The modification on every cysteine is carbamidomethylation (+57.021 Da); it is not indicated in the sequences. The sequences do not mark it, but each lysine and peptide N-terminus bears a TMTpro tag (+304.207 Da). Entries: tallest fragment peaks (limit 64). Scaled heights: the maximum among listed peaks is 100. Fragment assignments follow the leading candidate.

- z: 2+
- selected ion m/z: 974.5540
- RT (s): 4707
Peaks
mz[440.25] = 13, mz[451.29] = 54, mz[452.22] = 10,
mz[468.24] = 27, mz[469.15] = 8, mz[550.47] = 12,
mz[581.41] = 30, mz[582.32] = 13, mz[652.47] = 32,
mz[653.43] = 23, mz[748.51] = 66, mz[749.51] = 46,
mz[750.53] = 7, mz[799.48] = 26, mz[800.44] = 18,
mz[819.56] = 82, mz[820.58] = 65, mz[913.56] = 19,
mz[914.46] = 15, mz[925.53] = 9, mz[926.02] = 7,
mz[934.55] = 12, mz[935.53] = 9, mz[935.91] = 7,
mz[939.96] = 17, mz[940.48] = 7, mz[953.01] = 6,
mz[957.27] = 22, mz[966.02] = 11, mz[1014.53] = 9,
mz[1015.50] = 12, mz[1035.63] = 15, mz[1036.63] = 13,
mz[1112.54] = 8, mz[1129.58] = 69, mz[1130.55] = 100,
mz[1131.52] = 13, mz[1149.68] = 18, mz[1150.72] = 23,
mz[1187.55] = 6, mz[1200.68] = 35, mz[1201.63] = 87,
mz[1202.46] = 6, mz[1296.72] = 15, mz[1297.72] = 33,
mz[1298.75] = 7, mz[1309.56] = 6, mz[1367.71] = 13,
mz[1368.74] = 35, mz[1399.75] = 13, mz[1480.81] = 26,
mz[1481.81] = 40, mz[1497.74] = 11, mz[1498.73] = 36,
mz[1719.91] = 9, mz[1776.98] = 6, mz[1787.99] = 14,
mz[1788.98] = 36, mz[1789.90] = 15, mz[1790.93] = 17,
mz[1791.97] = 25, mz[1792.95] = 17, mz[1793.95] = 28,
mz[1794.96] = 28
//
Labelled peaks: 440.25 is a1, 451.29 is y1, 452.22 is y1 iso1, 468.24 is b1, 469.15 is b1 iso1, 550.47 is y2, 581.41 is b2, 582.32 is b2 iso1, 652.47 is b3, 748.51 is y4, 799.48 is b4, 819.56 is y5, 913.56 is b5, 934.55 is y6, 935.53 is y6 iso1, 1014.53 is b6, 1035.63 is y7, 1112.54 is b7-17, 1129.58 is b7, 1149.68 is y8, 1200.68 is b8, 1296.72 is y9, 1297.72 is b9, 1298.75 is b9 iso1, 1367.71 is y10, 1480.81 is y11, 1497.74 is b11
Peptide matches: {"YLAFNTDAPTVK": 0.99}
Theoretical neutral mass: 1947.0963 Da; Intensity explained: 44%; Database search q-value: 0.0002; Protein: Putative lipoprotein oligopeptide binding protein (KY5_1458c, A0A291Q4Q0); Residues the ladder does not order: none

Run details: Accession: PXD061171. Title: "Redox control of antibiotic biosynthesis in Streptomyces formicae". Sample from Streptomyces formicae. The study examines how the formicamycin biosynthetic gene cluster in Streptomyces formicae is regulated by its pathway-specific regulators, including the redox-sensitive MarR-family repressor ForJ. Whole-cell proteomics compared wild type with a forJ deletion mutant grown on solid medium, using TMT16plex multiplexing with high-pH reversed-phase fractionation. Recorded for this sample: material: whole-cell biomass; medium: SFM agar; time: 5 days growth. The enzyme used for digestion was trypsin. Spectra were recorded on Orbitrap Eclipse using CID fragmentation. Fragment tolerance: 0.5 m/z.